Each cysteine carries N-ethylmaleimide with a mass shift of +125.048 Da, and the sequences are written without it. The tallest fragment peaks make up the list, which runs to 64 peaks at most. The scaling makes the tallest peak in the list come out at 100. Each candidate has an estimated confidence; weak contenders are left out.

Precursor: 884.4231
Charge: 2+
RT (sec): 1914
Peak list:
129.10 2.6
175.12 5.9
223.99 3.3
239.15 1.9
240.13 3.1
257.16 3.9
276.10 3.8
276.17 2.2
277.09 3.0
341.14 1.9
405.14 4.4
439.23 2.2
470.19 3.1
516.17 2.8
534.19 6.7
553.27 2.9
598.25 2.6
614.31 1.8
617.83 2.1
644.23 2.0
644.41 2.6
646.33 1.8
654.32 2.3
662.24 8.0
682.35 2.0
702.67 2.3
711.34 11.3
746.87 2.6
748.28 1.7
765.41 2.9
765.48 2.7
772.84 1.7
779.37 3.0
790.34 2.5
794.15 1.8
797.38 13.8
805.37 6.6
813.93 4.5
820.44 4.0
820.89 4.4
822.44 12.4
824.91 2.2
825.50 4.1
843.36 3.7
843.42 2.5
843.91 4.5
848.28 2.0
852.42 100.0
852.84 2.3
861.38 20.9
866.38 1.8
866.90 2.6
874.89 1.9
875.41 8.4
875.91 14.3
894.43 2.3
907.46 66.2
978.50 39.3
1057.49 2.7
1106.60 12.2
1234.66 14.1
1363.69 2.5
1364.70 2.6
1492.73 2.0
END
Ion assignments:
mz,ion
175.12,y1
276.17,y2
439.23,y3
553.27,y4
654.32,y5
711.34,y6
907.46,y8
978.50,y9
1106.60,y10
1234.66,y11
617.83,y11++
1363.69,y12
682.35,y12++
1492.73,y13
746.87,y13++
276.10,b3
405.14,b4
534.19,b5
662.24,b6
790.34,b7
861.38,b8
1057.49,b10
341.14,b4-CH4SO
470.19,b5-CH4SO
516.17,b5-H2O
598.25,b6-CH4SO
644.23,b6-H2O
797.38,b8-CH4SO
843.36,b8-H2O
894.43,b9-CH4SO
852.42,prec-CH4SO++
875.41,prec-H2O++
875.91,prec-NH3++
257.16,int. QK
277.09,int. M(+15.99)E
1364.70,y12 M+1
Best match: GAM(+15.99)EEQKAPVGTNYTR
Estimated probability: 0.99
Mods: oxidation on M3
Chemical formula: C73H118N22O27S
Calculated mass: 1766.8257 Da
Precursor error: +3.3 ppm
Matched intensity: 81%
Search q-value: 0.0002
Species: Drosophila melanogaster
Measured neutral mass: 1766.832 Da
Order not shown by the fragments: G1-M3, P9-V10

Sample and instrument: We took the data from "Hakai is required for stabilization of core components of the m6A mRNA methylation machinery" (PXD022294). Sample species: Drosophila melanogaster. Digestion protease: trypsin. Precursors were fragmented using HCD; instrument: Q Exactive Plus.